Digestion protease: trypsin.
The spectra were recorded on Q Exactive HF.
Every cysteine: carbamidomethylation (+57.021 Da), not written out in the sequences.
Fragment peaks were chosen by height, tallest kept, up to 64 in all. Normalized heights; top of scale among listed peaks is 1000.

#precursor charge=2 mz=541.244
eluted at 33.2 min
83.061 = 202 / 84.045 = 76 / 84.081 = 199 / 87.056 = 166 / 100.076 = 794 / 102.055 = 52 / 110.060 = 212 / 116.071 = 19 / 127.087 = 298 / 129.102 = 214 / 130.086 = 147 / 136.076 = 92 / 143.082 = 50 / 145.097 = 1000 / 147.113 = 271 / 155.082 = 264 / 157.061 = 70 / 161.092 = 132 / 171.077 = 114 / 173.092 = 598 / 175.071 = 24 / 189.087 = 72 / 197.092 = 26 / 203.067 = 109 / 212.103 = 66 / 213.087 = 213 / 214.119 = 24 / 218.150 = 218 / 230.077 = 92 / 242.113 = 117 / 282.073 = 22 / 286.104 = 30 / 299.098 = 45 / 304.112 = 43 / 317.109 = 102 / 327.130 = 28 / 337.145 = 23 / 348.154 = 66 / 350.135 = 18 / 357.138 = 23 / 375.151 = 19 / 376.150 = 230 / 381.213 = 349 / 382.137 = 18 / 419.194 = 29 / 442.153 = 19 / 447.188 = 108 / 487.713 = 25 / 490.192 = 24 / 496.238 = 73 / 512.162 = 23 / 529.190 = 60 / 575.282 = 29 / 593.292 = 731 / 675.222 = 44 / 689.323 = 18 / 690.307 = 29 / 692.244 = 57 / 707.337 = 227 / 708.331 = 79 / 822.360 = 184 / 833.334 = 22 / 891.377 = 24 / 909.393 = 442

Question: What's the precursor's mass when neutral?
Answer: Evaluating 2 × (m/z − 1.00728) gives 1080.473 Da.

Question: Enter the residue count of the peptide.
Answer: Residue count: 10.

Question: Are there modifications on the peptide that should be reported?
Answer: No, none.

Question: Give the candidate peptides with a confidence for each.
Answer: {"ATSDNPDYAK": 0.99}

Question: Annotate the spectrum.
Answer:
- immonium K-NH3, 84.08
- immonium N, 87.06
- y1-H2O, 129.10
- y1-NH3, 130.09
- immonium Y, 136.08
- a2, 145.10
- y1, 147.11
- b2-H2O, 155.08
- TS-CO internal, 161.09
- TS-H2O internal, 171.08
- b2, 173.09
- SD-CO internal, 175.07
- TS internal, 189.09
- SD internal, 203.07
- NP internal, 212.10
- PD internal, 213.09
- y2, 218.15
- DN internal, 230.08
- b3-H2O, 242.11
- TSD-H2O internal, 286.10
- SDN-H2O internal, 299.10
- TSD internal, 304.11
- SDN internal, 317.11
- DNP internal, 327.13
- DYA internal, 350.14
- b4-H2O, 357.14
- b4, 375.15
- PDY internal, 376.15
- y3, 381.21
- DNPD internal, 442.15
- PDYA internal, 447.19
- NPDY internal, 490.19
- y4, 496.24
- y5-H2O, 575.28
- y5, 593.29
- y6-H2O, 689.32
- y6-NH3, 690.31
- y6, 707.34
- y7, 822.36
- y8-H2O, 891.38
- y8, 909.39